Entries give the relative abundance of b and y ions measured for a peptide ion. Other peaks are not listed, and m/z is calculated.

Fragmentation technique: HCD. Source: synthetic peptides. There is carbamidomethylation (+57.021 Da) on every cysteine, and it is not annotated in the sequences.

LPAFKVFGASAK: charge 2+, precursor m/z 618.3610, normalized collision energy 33
147.113/0.141 y1+
211.144/0.145 b2+
218.150/0.070 y2+
282.181/0.115 b3+
305.182/0.081 y3+
376.219/0.032 y4+
404.240/0.035 y8++
429.250/0.040 b4+
433.241/0.119 y5+
477.774/0.079 y9++
509.790/0.006 b10++
513.293/0.094 y10++
557.345/0.030 b5+
561.819/1.000 y11++
580.309/0.302 y6+
656.413/0.033 b6+
679.377/0.345 y7+
803.481/0.015 b7+
807.472/0.249 y8+
860.503/0.007 b8+
954.541/0.242 y9+
1018.572/0.016 b10+
1025.578/0.246 y10+
1089.609/0.010 b11+
1122.631/0.081 y11+

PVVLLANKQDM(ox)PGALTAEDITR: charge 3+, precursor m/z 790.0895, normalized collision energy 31
175.119/0.161 y1+
197.128/1.000 b2+
276.167/0.062 y2+
296.197/0.531 b3+
389.251/0.231 y3+
409.281/0.335 b4+
504.278/0.141 y4+
522.365/0.111 b5+
539.816/0.046 b10++
572.304/0.326 y11++
593.402/0.083 b6+
613.334/0.047 b11++
633.320/0.120 y5+
704.357/0.310 y6+
725.890/0.054 b14++
805.405/0.623 y7+
831.412/0.106 y15++
888.433/0.159 y16++
918.489/0.425 y8+
923.952/0.309 y17++
980.494/0.397 y18++
989.526/0.191 y9+
990.509/0.079 b19++
1037.036/0.299 y19++
1046.548/0.180 y10+
1086.570/0.174 y20++
1143.600/0.694 y11+
1225.661/0.095 b11+
1290.636/0.083 y12+
1405.663/0.059 y13+

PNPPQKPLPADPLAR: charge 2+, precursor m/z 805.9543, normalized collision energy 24
212.103/0.040 b2+
309.156/0.010 b3+
456.293/0.352 y4+
534.267/0.007 b5+
651.880/0.009 y12++
662.362/0.039 b6+
700.406/1.000 y13++
739.410/0.014 y7+
757.428/0.043 y14++
872.499/0.021 b8+
949.547/0.128 y9+
1077.641/0.010 y10+
1155.616/0.209 b11+
1302.753/0.025 y12+

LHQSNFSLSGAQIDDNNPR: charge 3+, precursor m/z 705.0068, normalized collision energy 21
175.119/0.050 y1+
251.150/0.084 b2+
272.172/0.302 y2+
386.215/0.054 y3+
422.201/0.138 y7++
464.238/0.130 b8++
486.231/0.176 y8++
500.258/0.088 y4+
507.754/0.099 b9++
521.749/0.068 y9++
536.265/0.093 b10++
550.260/0.139 y10++
571.783/0.297 b11++
593.776/0.139 y11++
615.284/0.194 y5+
635.812/0.494 b12++
692.354/0.311 b13++
730.311/1.000 y6+
749.868/0.040 b14++
814.384/0.125 b7+
843.396/0.625 y7+
864.403/0.051 b16++
921.424/0.125 b17++
927.468/0.180 b8+
971.454/0.348 y8+
1014.500/0.145 b9+
1042.491/0.044 y9+
1071.522/0.076 b10+
1099.513/0.133 y10+
1142.559/0.132 b11+
1186.545/0.090 y11+
1270.617/0.098 b12+